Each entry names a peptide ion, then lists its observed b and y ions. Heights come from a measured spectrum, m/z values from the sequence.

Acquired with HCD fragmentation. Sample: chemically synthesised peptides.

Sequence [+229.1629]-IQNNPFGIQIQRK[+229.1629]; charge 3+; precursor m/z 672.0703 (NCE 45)
343.254 81.0 b_1
376.276 85.0 y_1
471.313 61.0 b_2
532.377 4.0 y_2
585.356 58.0 b_3
609.880 5.0 y_8^2+
658.406 23.0 y_9^2+
660.435 9.0 y_3
699.399 100.0 b_4
715.427 10.0 y_10^2+
796.451 6.0 b_5
901.578 18.0 y_5
943.520 9.0 b_6
1000.541 28.0 b_7
1071.684 23.0 y_7
1113.625 8.0 b_8
1218.752 12.0 y_8
1315.805 30.0 y_9

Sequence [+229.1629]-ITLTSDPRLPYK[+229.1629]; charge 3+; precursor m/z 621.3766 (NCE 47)
318.700 15.0 y_3^2+
343.254 90.0 b_1
375.242 1.0 y_4^2+
376.276 67.0 y_1
444.302 63.0 b_2
453.292 7.0 y_5^2+
501.819 100.0 y_6^2+
539.339 29.0 y_2
557.386 20.0 b_3
636.392 76.0 y_3
658.434 11.0 b_4
745.466 6.0 b_5
749.476 19.0 y_4
860.493 22.0 b_6
1002.630 2.0 y_6

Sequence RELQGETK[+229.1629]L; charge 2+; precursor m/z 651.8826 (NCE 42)
286.151 23.0 b_2
399.235 10.0 b_3
489.360 13.0 y_2
586.335 12.0 b_8^2+
590.407 17.0 y_3
713.358 25.0 b_6
719.450 9.0 y_4
776.472 30.0 y_5
814.405 13.0 b_7
904.530 19.0 y_6
1146.657 100.0 y_8

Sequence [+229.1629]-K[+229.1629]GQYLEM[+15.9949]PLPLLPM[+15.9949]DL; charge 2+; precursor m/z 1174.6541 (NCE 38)
247.129 4.5 y_2
394.164 20.5 y_3
491.217 100.0 y_4
587.428 18.2 b_1
604.301 9.1 y_5
644.450 4.5 b_2
711.397 12.5 b_8^2+
767.939 50.0 b_9^2+
772.508 15.9 b_3
814.438 4.5 y_7
816.465 1.1 b_10^2+
873.007 3.4 b_11^2+
935.571 17.1 b_4
1048.656 17.1 b_5
1177.698 40.9 b_6
1324.734 12.5 b_7
1421.786 1.1 b_8
1534.870 4.5 b_9